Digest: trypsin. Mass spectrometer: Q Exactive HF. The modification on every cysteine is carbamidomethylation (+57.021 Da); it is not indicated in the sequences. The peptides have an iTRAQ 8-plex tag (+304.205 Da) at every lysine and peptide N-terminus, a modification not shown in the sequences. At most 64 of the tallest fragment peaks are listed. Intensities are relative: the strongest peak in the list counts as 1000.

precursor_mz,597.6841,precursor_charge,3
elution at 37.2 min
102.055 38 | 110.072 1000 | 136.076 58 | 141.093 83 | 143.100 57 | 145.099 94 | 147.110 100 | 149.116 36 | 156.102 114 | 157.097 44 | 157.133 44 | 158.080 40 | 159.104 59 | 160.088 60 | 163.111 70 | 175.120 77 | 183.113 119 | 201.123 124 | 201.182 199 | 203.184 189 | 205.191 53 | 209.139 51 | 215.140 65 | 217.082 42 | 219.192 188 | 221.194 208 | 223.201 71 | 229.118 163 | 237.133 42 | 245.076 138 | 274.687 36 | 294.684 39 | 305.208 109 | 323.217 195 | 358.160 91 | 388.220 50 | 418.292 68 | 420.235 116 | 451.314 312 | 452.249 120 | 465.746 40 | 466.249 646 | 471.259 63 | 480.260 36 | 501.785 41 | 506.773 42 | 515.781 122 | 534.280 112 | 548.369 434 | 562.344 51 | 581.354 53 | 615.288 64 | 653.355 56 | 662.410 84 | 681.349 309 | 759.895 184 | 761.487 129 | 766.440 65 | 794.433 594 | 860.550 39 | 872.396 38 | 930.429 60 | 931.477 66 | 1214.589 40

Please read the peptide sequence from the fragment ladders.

Precursor at m/z 597.6841 and 3+, hence neutral mass 1790.030 Da.

y series (read from the C-terminus; start 19.018, water plus a proton):
y1 451.314: +432.296 = K(+304.21)
y2 548.369: +97.055 = P
y3 662.410: +114.041 = N
y4 761.487: +99.077 = V
y5 860.550: +99.063 = V
From the last y ion to the intact peptide (MH+): 930.49 = residues left unassigned

Start at 1.007 (a proton) and follow the b series from the N-terminus:
b1 420.235: +419.228 = D with the terminal +304.21
b2 534.280: +114.045 = N
b3 681.349: +147.069 = F
b4 794.433: +113.084 = L/I
b5 931.477: +137.044 = H

The spectrum is assigned to DNFLHVVNPK, calculated mass 1790.030 Da. The mass differences alone cannot distinguish L from I.

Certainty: 0.99
Ion assignments:
451.314: y1
548.369: y2
274.687: y2++
662.410: y3
761.487: y4
860.550: y5
420.235: b1
534.280: b2
681.349: b3
794.433: b4
931.477: b5
466.249: b5++
515.781: b6++
506.773: b6-H2O++
653.355: a3
766.440: a4
209.139: internal HV-CO
237.133: internal HV
110.072: immonium H
305.208: cleaved tag